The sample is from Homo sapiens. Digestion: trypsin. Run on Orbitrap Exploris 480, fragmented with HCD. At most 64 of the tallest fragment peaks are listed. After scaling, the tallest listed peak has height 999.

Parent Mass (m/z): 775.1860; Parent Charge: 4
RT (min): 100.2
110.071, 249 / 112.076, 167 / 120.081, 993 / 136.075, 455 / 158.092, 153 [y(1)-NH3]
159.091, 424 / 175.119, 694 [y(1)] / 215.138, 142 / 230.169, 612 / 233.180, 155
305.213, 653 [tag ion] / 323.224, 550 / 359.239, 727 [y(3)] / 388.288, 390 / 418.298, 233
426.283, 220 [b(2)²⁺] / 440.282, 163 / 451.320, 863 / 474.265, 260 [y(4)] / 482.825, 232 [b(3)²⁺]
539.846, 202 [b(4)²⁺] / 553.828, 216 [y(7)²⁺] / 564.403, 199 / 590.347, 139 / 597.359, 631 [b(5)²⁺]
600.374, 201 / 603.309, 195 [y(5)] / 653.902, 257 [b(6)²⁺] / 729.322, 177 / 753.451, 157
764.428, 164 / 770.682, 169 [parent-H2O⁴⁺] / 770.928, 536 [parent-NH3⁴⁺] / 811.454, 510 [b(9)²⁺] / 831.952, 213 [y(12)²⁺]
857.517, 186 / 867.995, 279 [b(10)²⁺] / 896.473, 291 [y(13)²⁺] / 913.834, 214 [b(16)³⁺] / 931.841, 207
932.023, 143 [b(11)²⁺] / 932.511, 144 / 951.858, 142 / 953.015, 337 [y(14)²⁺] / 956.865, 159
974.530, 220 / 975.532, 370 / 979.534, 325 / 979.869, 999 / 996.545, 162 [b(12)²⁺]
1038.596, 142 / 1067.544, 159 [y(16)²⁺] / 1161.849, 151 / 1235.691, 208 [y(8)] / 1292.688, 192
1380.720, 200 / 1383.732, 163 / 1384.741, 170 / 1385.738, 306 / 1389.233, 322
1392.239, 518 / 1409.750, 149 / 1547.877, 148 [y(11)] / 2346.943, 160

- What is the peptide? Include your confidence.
  [TMTpro]-NK[TMTpro]LNDLEDALQQ[Deamidated]AK[TMTpro]EDLAR
Confidence in the match: 95%
Alternative assignments: none found

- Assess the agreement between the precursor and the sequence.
  The calculated value is m/z 775.1882, and the resulting error is -2.8 ppm.

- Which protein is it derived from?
  Keratin, type II cytoskeletal 1 (KRT1, P04264), residues 442 to 460.